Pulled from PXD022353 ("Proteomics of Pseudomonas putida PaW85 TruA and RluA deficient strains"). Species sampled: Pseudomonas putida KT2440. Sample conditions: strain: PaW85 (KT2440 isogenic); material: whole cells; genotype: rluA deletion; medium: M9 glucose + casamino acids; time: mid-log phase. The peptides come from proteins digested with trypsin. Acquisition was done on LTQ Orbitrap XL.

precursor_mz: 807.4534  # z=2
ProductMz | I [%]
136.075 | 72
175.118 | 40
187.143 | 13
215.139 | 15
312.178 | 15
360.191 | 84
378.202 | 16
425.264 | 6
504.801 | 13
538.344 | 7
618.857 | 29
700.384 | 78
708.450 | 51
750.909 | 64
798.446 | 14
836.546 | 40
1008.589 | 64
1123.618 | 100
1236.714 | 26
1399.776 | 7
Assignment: ITYIDGDKGILLHR
Conf.: 99%
Elemental formula: C73H120N20O21 | Precursor mass error: -0.9 ppm | Bonds covered: 11 of 13 | Protein match: Citrate synthase (gltA, Q88FA4) | Protein positions: 57-70 | Organism: Pseudomonas putida
Fragment ions:
1123.618 → y10
360.191 → b3-18
700.384 → y12^2
136.075 → immonium Y
1008.589 → y9
750.909 → y13^2
708.450 → y6
836.546 → y7
175.118 → y1
618.857 → y11^2
1236.714 → y11
378.202 → b3
215.139 → b2
312.178 → y2
798.446 → p-18^2
504.801 → y9^2
187.143 → a2
538.344 → y4
1399.776 → y12
425.264 → y3